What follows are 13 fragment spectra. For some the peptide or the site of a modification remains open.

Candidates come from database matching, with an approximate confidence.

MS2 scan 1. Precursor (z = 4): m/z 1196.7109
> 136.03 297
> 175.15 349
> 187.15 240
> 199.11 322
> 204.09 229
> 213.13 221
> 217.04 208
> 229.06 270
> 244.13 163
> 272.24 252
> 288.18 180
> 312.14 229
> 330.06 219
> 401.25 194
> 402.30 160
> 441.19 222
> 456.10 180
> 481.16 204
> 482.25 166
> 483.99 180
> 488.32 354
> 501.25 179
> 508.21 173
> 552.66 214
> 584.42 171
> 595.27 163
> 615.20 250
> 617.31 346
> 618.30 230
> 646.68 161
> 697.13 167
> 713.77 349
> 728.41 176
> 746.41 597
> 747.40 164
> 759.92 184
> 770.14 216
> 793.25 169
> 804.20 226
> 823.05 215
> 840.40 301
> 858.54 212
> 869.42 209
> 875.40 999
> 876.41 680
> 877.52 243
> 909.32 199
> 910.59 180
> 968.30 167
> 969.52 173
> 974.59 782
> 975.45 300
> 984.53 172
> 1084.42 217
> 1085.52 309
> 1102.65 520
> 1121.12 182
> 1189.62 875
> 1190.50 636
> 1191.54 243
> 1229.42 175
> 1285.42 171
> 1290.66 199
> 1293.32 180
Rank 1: no reliable match
Measured neutral mass: 4782.814 Da

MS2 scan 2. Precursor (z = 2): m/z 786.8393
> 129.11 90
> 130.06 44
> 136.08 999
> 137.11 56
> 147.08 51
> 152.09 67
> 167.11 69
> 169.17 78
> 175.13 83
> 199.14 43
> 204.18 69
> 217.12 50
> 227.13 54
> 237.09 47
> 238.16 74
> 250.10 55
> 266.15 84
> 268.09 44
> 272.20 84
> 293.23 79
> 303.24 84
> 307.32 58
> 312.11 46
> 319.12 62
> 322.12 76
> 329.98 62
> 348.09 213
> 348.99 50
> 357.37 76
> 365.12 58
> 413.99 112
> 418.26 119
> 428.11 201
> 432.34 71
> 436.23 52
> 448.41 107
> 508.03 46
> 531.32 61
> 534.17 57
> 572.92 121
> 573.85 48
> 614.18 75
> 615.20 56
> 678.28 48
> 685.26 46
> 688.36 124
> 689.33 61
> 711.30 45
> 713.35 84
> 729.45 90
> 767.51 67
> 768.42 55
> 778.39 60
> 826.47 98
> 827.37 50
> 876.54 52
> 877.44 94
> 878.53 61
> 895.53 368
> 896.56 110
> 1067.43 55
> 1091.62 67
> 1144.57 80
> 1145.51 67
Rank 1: ESS[Phospho]PVPS[Phospho]PTLDRK
Confidence: probable
Other candidates: ES[Phospho]SPVPS[Phospho]PTLDRK, outside chance
These differ only in where the modification sits.
Mods: phosphorylation on S3 and phosphorylation on S7; Formula: C60H103N17O28P2; Theoretical neutral mass: 1571.6634 Da; Precursor mass error: +0.4 ppm; Backbone bonds with an ion: 6 of 12; Measured neutral mass: 1571.664 Da; Order taken from the database: E1-S2, S3-S7, P8-T9
Assignments (first sequence):
> 129.11 90 y1-H2O
> 130.06 44 ?
> 136.08 999 ?
> 137.11 56 ?
> 147.08 51 y1
> 152.09 67 ?
> 167.11 69 ?
> 169.17 78 ?
> 175.13 83 ?
> 199.14 43 b2-H2O
> 204.18 69 ?
> 217.12 50 b2
> 227.13 54 ?
> 237.09 47 ?
> 238.16 74 ?
> 250.10 55 ?
> 266.15 84 ?
> 268.09 44 ?
> 272.20 84 ?
> 293.23 79 ?
> 303.24 84 y2
> 307.32 58 ?
> 312.11 46 ?
> 319.12 62 ?
> 322.12 76 ?
> 329.98 62 ?
> 348.09 213 ?
> 348.99 50 ?
> 357.37 76 ?
> 365.12 58 ?
> 413.99 112 ?
> 418.26 119 y3
> 428.11 201 ?
> 432.34 71 ?
> 436.23 52 ?
> 448.41 107 y8-H3PO4(2+)
> 508.03 46 ?
> 531.32 61 y4
> 534.17 57 ?
> 572.92 121 ?
> 573.85 48 ?
> 614.18 75 ?
> 615.20 56 ?
> 678.28 48 ?
> 685.26 46 ?
> 688.36 124 ?
> 689.33 61 ?
> 711.30 45 ?
> 713.35 84 y12-H2O(2+)
> 729.45 90 y6
> 767.51 67 ?
> 768.42 55 ?
> 778.39 60 ?
> 826.47 98 ?
> 827.37 50 ?
> 876.54 52 ?
> 877.44 94 ?
> 878.53 61 ?
> 895.53 368 y8-H3PO4
> 896.56 110 ?
> 1067.43 55 ?
> 1091.62 67 y10-H3PO4
> 1144.57 80 ?
> 1145.51 67 ?

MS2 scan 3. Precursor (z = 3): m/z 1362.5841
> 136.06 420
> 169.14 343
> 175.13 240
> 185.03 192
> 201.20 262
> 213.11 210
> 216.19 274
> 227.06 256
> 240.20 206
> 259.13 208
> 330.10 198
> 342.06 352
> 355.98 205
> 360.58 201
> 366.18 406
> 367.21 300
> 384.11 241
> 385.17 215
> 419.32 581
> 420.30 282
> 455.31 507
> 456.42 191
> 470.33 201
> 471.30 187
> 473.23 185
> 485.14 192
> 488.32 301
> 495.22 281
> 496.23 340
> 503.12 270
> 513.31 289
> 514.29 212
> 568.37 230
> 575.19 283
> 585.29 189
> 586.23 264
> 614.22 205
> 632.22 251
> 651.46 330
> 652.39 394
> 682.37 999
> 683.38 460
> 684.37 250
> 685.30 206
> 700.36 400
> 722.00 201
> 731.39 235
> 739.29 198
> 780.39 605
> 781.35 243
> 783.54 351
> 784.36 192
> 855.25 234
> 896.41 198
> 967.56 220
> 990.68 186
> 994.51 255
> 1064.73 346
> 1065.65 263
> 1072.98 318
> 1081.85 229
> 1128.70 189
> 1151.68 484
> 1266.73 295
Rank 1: no confident match
Measured neutral mass: 4084.730 Da

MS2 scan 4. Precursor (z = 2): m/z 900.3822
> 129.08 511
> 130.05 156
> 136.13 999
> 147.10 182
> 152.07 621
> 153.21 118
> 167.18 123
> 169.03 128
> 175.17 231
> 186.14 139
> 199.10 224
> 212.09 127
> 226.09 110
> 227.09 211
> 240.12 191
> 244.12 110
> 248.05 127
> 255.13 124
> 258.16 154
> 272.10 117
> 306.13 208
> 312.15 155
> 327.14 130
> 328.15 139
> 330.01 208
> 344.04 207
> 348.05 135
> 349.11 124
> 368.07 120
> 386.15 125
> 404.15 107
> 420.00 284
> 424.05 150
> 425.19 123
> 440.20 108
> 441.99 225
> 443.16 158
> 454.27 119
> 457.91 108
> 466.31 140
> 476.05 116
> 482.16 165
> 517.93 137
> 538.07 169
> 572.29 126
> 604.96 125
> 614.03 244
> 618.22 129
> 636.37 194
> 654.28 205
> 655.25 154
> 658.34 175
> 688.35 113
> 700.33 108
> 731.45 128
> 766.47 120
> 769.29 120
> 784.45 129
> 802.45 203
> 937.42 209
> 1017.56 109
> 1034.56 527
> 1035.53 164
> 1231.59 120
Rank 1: QGSPTQS[Phospho]PPADTSFGSR
Confidence: favoured
Other candidates: QGS[Phospho]PTQSPPADTSFGSR, outside chance
These differ only in where the modification sits.
Measured neutral mass: 1798.750 Da
Assignments (first sequence):
> 129.08 511 ?
> 130.05 156 ?
> 136.13 999 ?
> 147.10 182 ?
> 152.07 621 ?
> 153.21 118 ?
> 167.18 123 ?
> 169.03 128 b2-NH3
> 175.17 231 y1
> 186.14 139 b2
> 199.10 224 ?
> 212.09 127 ?
> 226.09 110 ?
> 227.09 211 ?
> 240.12 191 ?
> 244.12 110 y2-H2O
> 248.05 127 ?
> 255.13 124 b3-H2O
> 258.16 154 ?
> 272.10 117 ?
> 306.13 208 ?
> 312.15 155 ?
> 327.14 130 ?
> 328.15 139 ?
> 330.01 208 ?
> 344.04 207 ?
> 348.05 135 ?
> 349.11 124 ?
> 368.07 120 ?
> 386.15 125 ?
> 404.15 107 ?
> 420.00 284 ?
> 424.05 150 ?
> 425.19 123 ?
> 440.20 108 ?
> 441.99 225 ?
> 443.16 158 ?
> 454.27 119 b5-NH3
> 457.91 108 ?
> 466.31 140 y4
> 476.05 116 ?
> 482.16 165 ?
> 517.93 137 y10(2+)
> 538.07 169 ?
> 572.29 126 ?
> 604.96 125 ?
> 614.03 244 ?
> 618.22 129 ?
> 636.37 194 y6-H2O
> 654.28 205 y6
> 655.25 154 ?
> 658.34 175 ?
> 688.35 113 ?
> 700.33 108 ?
> 731.45 128 ?
> 766.47 120 b7
> 769.29 120 y7
> 784.45 129 ?
> 802.45 203 ?
> 937.42 209 y9
> 1017.56 109 ?
> 1034.56 527 y10
> 1035.53 164 y10 M+1
> 1231.59 120 y12-H3PO4

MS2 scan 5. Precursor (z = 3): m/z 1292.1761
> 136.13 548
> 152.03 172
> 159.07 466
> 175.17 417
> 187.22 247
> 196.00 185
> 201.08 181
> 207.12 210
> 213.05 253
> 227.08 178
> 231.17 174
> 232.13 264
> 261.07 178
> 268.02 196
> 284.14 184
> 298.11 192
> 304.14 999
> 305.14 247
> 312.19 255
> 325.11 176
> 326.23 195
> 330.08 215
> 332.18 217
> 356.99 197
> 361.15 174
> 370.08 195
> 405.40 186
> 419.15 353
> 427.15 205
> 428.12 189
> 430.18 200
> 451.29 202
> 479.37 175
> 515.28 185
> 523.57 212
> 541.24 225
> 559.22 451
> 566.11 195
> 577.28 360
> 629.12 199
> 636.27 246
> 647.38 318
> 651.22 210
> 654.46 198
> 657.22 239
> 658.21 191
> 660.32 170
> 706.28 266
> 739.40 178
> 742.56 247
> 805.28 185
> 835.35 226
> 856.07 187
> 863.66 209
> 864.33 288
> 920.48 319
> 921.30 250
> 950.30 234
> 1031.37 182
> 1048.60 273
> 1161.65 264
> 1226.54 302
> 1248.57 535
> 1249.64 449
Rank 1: unassigned
Measured neutral mass: 3873.506 Da

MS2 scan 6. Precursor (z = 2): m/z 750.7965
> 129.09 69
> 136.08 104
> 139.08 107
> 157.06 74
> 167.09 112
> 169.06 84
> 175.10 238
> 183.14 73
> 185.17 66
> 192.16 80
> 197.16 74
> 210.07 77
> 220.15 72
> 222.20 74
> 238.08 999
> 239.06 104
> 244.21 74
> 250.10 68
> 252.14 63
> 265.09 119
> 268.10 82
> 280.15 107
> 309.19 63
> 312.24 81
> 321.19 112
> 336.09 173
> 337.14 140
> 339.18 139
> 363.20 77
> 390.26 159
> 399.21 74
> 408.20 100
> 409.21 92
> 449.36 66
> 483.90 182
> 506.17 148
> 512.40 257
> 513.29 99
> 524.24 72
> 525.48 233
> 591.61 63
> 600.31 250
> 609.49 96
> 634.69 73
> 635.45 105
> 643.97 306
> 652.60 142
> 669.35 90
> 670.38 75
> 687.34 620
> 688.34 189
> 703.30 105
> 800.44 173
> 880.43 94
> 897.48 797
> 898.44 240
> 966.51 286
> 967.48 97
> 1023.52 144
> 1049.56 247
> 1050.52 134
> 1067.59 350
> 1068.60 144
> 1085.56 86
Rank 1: S[Phospho]PATS[Phospho]PISSNSHR
Confidence: probable
Mods: phosphorylation on S1 and phosphorylation on S5; Formula: C54H91N19O27P2; Theoretical neutral mass: 1499.5807 Da; Precursor mass error: -1.5 ppm; Backbone bonds with an ion: 10 of 12; Measured neutral mass: 1499.578 Da; Order taken from the database: S1-P2, T4-S5
Assignments:
> 129.09 69 ?
> 136.08 104 ?
> 139.08 107 ?
> 157.06 74 y1-H2O
> 167.09 112 b2-H3PO4
> 169.06 84 ?
> 175.10 238 y1
> 183.14 73 ?
> 185.17 66 ?
> 192.16 80 ?
> 197.16 74 ?
> 210.07 77 ?
> 220.15 72 ?
> 222.20 74 ?
> 238.08 999 b3-H3PO4
> 239.06 104 ?
> 244.21 74 ?
> 250.10 68 ?
> 252.14 63 ?
> 265.09 119 b2
> 268.10 82 ?
> 280.15 107 ?
> 309.19 63 ?
> 312.24 81 y2
> 321.19 112 ?
> 336.09 173 b3
> 337.14 140 ?
> 339.18 139 b4-H3PO4
> 363.20 77 ?
> 390.26 159 ?
> 399.21 74 y3
> 408.20 100 ?
> 409.21 92 ?
> 449.36 66 y8(2+)
> 483.90 182 y9-H3PO4(2+)
> 506.17 148 b5-H3PO4
> 512.40 257 ?
> 513.29 99 y4
> 524.24 72 ?
> 525.48 233 ?
> 591.61 63 ?
> 600.31 250 y5
> 609.49 96 ?
> 634.69 73 ?
> 635.45 105 ?
> 643.97 306 ?
> 652.60 142 ?
> 669.35 90 y6-H2O
> 670.38 75 ?
> 687.34 620 y6
> 688.34 189 y6 M+1
> 703.30 105 ?
> 800.44 173 y7
> 880.43 94 y8-NH3
> 897.48 797 y8
> 898.44 240 y8 M+1
> 966.51 286 y9-H3PO4
> 967.48 97 y9-H3PO4 M+1
> 1023.52 144 ?
> 1049.56 247 ?
> 1050.52 134 ?
> 1067.59 350 y10-H3PO4
> 1068.60 144 y10-H3PO4 M+1
> 1085.56 86 ?

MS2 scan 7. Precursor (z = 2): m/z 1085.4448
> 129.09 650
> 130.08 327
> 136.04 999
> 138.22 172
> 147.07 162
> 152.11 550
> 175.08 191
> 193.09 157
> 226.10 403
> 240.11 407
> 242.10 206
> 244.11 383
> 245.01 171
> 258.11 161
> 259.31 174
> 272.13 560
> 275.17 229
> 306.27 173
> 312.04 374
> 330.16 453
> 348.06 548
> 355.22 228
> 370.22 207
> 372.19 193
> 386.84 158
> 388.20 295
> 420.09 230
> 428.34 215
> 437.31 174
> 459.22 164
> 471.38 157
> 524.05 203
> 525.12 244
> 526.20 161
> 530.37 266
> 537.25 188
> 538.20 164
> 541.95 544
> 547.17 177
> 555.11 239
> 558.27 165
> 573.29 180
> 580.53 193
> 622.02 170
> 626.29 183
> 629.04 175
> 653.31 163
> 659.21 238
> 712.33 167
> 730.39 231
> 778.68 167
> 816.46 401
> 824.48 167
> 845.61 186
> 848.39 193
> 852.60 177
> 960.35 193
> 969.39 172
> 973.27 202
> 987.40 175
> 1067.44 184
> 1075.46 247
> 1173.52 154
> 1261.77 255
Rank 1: DQQPS[Phospho]GSEGEDDDAEAALKK
Confidence: uncertain
Other candidates: DQQPSGS[Phospho]EGEDDDAEAALKK, uncertain
These differ only in where the modification sits.
Measured neutral mass: 2168.875 Da
Assignments (first sequence):
> 129.09 650 y1-H2O
> 130.08 327 ?
> 136.04 999 ?
> 138.22 172 ?
> 147.07 162 y1
> 152.11 550 ?
> 175.08 191 ?
> 193.09 157 ?
> 226.10 403 b2-H2O
> 240.11 407 ?
> 242.10 206 ?
> 244.11 383 b2
> 245.01 171 ?
> 258.11 161 y2-NH3
> 259.31 174 ?
> 272.13 560 ?
> 275.17 229 y2
> 306.27 173 ?
> 312.04 374 ?
> 330.16 453 ?
> 348.06 548 ?
> 355.22 228 ?
> 370.22 207 y3-H2O
> 372.19 193 b3
> 386.84 158 ?
> 388.20 295 y3
> 420.09 230 ?
> 428.34 215 ?
> 437.31 174 ?
> 459.22 164 y4
> 471.38 157 ?
> 524.05 203 ?
> 525.12 244 ?
> 526.20 161 ?
> 530.37 266 y5
> 537.25 188 ?
> 538.20 164 ?
> 541.95 544 ?
> 547.17 177 ?
> 555.11 239 ?
> 558.27 165 ?
> 573.29 180 ?
> 580.53 193 ?
> 622.02 170 ?
> 626.29 183 ?
> 629.04 175 ?
> 653.31 163 ?
> 659.21 238 ?
> 712.33 167 ?
> 730.39 231 y7
> 778.68 167 ?
> 816.46 401 ?
> 824.48 167 ?
> 845.61 186 ?
> 848.39 193 ?
> 852.60 177 ?
> 960.35 193 y9
> 969.39 172 ?
> 973.27 202 ?
> 987.40 175 ?
> 1067.44 184 ?
> 1075.46 247 y10
> 1173.52 154 ?
> 1261.77 255 ?

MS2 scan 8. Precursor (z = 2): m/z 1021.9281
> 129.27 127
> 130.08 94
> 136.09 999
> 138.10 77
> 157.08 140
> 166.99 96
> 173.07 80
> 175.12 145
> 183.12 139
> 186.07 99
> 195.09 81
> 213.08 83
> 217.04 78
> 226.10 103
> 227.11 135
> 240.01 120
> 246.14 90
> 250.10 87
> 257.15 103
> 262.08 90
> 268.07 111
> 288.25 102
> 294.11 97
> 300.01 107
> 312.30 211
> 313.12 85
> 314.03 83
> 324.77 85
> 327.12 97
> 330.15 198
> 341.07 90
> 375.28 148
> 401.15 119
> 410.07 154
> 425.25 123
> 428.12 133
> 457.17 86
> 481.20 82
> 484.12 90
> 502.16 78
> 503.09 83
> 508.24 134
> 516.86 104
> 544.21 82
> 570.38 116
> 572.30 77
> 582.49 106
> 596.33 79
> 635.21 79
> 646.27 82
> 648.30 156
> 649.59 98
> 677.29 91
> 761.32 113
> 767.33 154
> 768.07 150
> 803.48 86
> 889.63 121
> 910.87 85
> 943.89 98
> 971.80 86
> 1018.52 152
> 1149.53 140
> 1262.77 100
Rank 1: no reliable match
Measured neutral mass: 2041.842 Da

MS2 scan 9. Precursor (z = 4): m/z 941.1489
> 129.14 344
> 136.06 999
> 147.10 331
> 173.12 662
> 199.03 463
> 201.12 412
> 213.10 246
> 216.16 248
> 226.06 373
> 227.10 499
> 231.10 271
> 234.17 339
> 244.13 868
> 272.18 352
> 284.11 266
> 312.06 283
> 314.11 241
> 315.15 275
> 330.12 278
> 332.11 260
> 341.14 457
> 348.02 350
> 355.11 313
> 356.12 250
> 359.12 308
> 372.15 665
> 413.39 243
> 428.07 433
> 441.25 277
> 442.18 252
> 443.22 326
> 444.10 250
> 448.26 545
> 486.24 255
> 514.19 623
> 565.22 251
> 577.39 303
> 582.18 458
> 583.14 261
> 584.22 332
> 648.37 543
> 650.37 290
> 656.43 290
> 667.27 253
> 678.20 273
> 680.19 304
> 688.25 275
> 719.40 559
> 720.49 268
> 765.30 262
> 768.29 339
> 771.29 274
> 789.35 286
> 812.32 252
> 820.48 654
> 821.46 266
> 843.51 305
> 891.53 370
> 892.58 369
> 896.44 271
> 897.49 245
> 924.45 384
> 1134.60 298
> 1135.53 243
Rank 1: none found
Measured neutral mass: 3760.566 Da

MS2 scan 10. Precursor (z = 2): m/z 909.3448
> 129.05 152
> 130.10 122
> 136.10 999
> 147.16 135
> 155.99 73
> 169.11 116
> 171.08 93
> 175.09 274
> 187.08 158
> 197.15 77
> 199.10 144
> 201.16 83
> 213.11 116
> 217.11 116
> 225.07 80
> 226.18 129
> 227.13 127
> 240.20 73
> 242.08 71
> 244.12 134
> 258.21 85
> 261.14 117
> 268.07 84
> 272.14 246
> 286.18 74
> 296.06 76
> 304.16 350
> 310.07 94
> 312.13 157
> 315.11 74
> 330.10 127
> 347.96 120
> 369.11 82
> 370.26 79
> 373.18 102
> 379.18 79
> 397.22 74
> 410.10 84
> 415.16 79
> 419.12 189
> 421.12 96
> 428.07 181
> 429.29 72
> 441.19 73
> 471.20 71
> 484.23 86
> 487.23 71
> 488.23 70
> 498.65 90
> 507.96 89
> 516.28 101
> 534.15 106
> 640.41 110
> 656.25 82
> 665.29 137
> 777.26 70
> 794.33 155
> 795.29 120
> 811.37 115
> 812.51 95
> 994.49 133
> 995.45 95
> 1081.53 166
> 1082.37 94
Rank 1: [Gln->pyro-Glu]-QLSES[Phospho]ESSLEMDDER
Confidence: probable
Mods: cyclisation to pyroglutamate on the N-terminus and phosphorylation on S5; Formula: C68H109N18O36PS; Theoretical neutral mass: 1816.6710 Da; Precursor mass error: +2.2 ppm; Backbone bonds with an ion: 11 of 14; Measured neutral mass: 1816.675 Da; Order taken from the database: Q1-L2, S5-E6, S8-L9
Assignments:
> 129.05 152 ?
> 130.10 122 ?
> 136.10 999 ?
> 147.16 135 ?
> 155.99 73 ?
> 169.11 116 ?
> 171.08 93 ?
> 175.09 274 y1
> 187.08 158 ?
> 197.15 77 a2
> 199.10 144 ?
> 201.16 83 ?
> 213.11 116 ?
> 217.11 116 ?
> 225.07 80 b2
> 226.18 129 ?
> 227.13 127 ?
> 240.20 73 ?
> 242.08 71 ?
> 244.12 134 ?
> 258.21 85 ?
> 261.14 117 ?
> 268.07 84 ?
> 272.14 246 ?
> 286.18 74 y2-H2O
> 296.06 76 ?
> 304.16 350 y2
> 310.07 94 ?
> 312.13 157 b3
> 315.11 74 ?
> 330.10 127 ?
> 347.96 120 ?
> 369.11 82 ?
> 370.26 79 ?
> 373.18 102 ?
> 379.18 79 ?
> 397.22 74 ?
> 410.10 84 ?
> 415.16 79 ?
> 419.12 189 y3
> 421.12 96 ?
> 428.07 181 ?
> 429.29 72 ?
> 441.19 73 b4
> 471.20 71 ?
> 484.23 86 ?
> 487.23 71 ?
> 488.23 70 ?
> 498.65 90 ?
> 507.96 89 ?
> 516.28 101 ?
> 534.15 106 y4
> 640.41 110 y11-H3PO4(2+)
> 656.25 82 ?
> 665.29 137 y5
> 777.26 70 y6-NH3
> 794.33 155 y6
> 795.29 120 ?
> 811.37 115 ?
> 812.51 95 ?
> 994.49 133 y8
> 995.45 95 y8 M+1
> 1081.53 166 y9
> 1082.37 94 y9 M+1

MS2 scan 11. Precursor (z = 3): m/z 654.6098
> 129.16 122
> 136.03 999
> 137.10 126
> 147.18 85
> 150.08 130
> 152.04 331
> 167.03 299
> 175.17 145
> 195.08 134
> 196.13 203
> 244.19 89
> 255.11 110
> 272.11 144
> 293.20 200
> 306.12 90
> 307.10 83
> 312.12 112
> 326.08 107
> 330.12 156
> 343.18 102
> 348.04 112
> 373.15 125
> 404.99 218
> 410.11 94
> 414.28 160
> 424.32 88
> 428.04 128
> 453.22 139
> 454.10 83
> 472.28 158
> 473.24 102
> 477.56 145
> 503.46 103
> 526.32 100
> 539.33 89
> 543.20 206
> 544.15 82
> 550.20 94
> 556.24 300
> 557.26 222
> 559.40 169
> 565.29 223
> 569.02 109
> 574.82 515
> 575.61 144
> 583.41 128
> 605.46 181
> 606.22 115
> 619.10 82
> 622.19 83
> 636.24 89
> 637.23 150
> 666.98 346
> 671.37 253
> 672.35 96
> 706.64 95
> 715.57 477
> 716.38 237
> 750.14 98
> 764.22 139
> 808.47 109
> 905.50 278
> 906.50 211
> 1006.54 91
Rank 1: TS[Phospho]PS[Phospho]PPTQTPHQEAAPR
Confidence: uncertain
Other candidates: T[Phospho]S[Phospho]PSPPTQTPHQEAAPR, outside chance; T[Phospho]SPS[Phospho]PPTQTPHQEAAPR, outside chance
These differ only in where the modification sits.
Measured neutral mass: 1960.808 Da
Assignments (first sequence):
> 129.16 122 ?
> 136.03 999 ?
> 137.10 126 ?
> 147.18 85 ?
> 150.08 130 ?
> 152.04 331 ?
> 167.03 299 ?
> 175.17 145 y1
> 195.08 134 ?
> 196.13 203 ?
> 244.19 89 ?
> 255.11 110 ?
> 272.11 144 y2
> 293.20 200 ?
> 306.12 90 ?
> 307.10 83 ?
> 312.12 112 ?
> 326.08 107 ?
> 330.12 156 ?
> 343.18 102 y3
> 348.04 112 ?
> 373.15 125 ?
> 404.99 218 ?
> 410.11 94 ?
> 414.28 160 y4
> 424.32 88 ?
> 428.04 128 ?
> 453.22 139 y8(2+)
> 454.10 83 ?
> 472.28 158 ?
> 473.24 102 ?
> 477.56 145 ?
> 503.46 103 ?
> 526.32 100 y5-NH3
> 539.33 89 ?
> 543.20 206 y5
> 544.15 82 y5 M+1
> 550.20 94 ?
> 556.24 300 ?
> 557.26 222 ?
> 559.40 169 ?
> 565.29 223 ?
> 569.02 109 ?
> 574.82 515 ?
> 575.61 144 ?
> 583.41 128 ?
> 605.46 181 ?
> 606.22 115 ?
> 619.10 82 ?
> 622.19 83 parent-H3PO4(3+)
> 636.24 89 ?
> 637.23 150 ?
> 666.98 346 y12(2+)
> 671.37 253 y6
> 672.35 96 y6 M+1
> 706.64 95 ?
> 715.57 477 y13(2+)
> 716.38 237 ?
> 750.14 98 ?
> 764.22 139 ?
> 808.47 109 y7
> 905.50 278 y8
> 906.50 211 ?
> 1006.54 91 y9

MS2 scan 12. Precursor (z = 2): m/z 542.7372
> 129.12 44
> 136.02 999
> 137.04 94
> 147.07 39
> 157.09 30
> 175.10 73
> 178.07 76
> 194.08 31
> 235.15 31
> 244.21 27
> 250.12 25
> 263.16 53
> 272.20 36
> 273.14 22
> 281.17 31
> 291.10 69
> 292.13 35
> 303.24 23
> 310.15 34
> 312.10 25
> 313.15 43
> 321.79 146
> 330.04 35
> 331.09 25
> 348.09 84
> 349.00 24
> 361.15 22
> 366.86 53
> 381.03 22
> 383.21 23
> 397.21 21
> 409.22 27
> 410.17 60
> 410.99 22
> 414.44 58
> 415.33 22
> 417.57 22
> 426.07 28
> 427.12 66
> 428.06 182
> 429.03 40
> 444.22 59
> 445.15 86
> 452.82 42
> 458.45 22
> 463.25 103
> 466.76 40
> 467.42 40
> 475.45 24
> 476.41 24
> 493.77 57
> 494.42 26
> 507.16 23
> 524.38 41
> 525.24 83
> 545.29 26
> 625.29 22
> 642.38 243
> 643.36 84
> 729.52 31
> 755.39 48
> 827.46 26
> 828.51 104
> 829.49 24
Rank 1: VETLS[Phospho]GGADR
Confidence: secure
Mods: phosphorylation on S5; Formula: C40H70N13O20P; Theoretical neutral mass: 1083.4598 Da; Precursor mass error: +0.1 ppm; Backbone bonds with an ion: 4 of 9; Measured neutral mass: 1083.460 Da; Order taken from the database: V1-T3, S5-G7, A8-D9
Assignments:
> 129.12 44 ?
> 136.02 999 ?
> 137.04 94 ?
> 147.07 39 ?
> 157.09 30 ?
> 175.10 73 y1
> 178.07 76 ?
> 194.08 31 ?
> 235.15 31 ?
> 244.21 27 ?
> 250.12 25 ?
> 263.16 53 ?
> 272.20 36 y2-H2O
> 273.14 22 ?
> 281.17 31 ?
> 291.10 69 ?
> 292.13 35 ?
> 303.24 23 ?
> 310.15 34 ?
> 312.10 25 ?
> 313.15 43 ?
> 321.79 146 y6(2+)
> 330.04 35 ?
> 331.09 25 ?
> 348.09 84 ?
> 349.00 24 ?
> 361.15 22 y3
> 366.86 53 ?
> 381.03 22 ?
> 383.21 23 ?
> 397.21 21 ?
> 409.22 27 ?
> 410.17 60 ?
> 410.99 22 ?
> 414.44 58 ?
> 415.33 22 ?
> 417.57 22 ?
> 426.07 28 ?
> 427.12 66 ?
> 428.06 182 ?
> 429.03 40 ?
> 444.22 59 ?
> 445.15 86 ?
> 452.82 42 ?
> 458.45 22 ?
> 463.25 103 ?
> 466.76 40 ?
> 467.42 40 ?
> 475.45 24 ?
> 476.41 24 ?
> 493.77 57 ?
> 494.42 26 ?
> 507.16 23 ?
> 524.38 41 ?
> 525.24 83 ?
> 545.29 26 ?
> 625.29 22 y6-NH3
> 642.38 243 y6
> 643.36 84 y6 M+1
> 729.52 31 ?
> 755.39 48 y7
> 827.46 26 ?
> 828.51 104 ?
> 829.49 24 ?

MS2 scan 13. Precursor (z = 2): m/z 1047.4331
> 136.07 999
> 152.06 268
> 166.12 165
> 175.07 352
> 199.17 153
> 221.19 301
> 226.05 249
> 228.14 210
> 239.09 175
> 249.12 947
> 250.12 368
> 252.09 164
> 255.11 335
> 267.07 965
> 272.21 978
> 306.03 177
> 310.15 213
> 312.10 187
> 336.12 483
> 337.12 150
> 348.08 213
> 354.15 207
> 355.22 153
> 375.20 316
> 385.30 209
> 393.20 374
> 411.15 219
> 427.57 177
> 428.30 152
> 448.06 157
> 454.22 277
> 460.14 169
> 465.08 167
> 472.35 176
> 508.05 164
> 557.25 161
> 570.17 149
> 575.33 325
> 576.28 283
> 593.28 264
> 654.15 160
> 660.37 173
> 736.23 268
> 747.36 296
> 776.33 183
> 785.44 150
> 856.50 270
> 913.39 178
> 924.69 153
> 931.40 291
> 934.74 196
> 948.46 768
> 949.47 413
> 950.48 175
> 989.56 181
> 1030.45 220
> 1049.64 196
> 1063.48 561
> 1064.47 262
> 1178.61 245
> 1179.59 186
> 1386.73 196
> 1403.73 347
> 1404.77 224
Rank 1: EHSGLS[Phospho]PQDDSNSGMSIPR
Confidence: secure
Mods: phosphorylation on S6; Formula: C80H129N26O36PS; Theoretical neutral mass: 2092.8521 Da; Precursor mass error: -0.2 ppm; Backbone bonds with an ion: 13 of 18; Measured neutral mass: 2092.852 Da; Order taken from the database: E1-H2, L5-S6, P7-Q8, S11-N12, G14-M15
Assignments:
> 136.07 999 ?
> 152.06 268 ?
> 166.12 165 ?
> 175.07 352 y1
> 199.17 153 ?
> 221.19 301 ?
> 226.05 249 ?
> 228.14 210 ?
> 239.09 175 a2
> 249.12 947 b2-H2O
> 250.12 368 ?
> 252.09 164 ?
> 255.11 335 y2-NH3
> 267.07 965 b2
> 272.21 978 y2
> 306.03 177 ?
> 310.15 213 ?
> 312.10 187 ?
> 336.12 483 b3-H2O
> 337.12 150 ?
> 348.08 213 ?
> 354.15 207 b3
> 355.22 153 ?
> 375.20 316 ?
> 385.30 209 y3
> 393.20 374 b4-H2O
> 411.15 219 b4
> 427.57 177 ?
> 428.30 152 ?
> 448.06 157 ?
> 454.22 277 y4-H2O
> 460.14 169 ?
> 465.08 167 ?
> 472.35 176 y4
> 508.05 164 ?
> 557.25 161 ?
> 570.17 149 ?
> 575.33 325 ?
> 576.28 283 ?
> 593.28 264 b6-H3PO4
> 654.15 160 ?
> 660.37 173 y6
> 736.23 268 ?
> 747.36 296 y7
> 776.33 183 ?
> 785.44 150 ?
> 856.50 270 ?
> 913.39 178 ?
> 924.69 153 ?
> 931.40 291 y9-NH3
> 934.74 196 ?
> 948.46 768 y9
> 949.47 413 y9 M+1
> 950.48 175 ?
> 989.56 181 ?
> 1030.45 220 ?
> 1049.64 196 ?
> 1063.48 561 y10
> 1064.47 262 y10 M+1
> 1178.61 245 y11
> 1179.59 186 y11 M+1
> 1386.73 196 ?
> 1403.73 347 y13
> 1404.77 224 y13 M+1

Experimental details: The sample was prepared from Mus musculus. Analysis was carried out on Orbitrap Fusion Lumos. Fragment masses are of low resolution, good to about 0.5 m/z.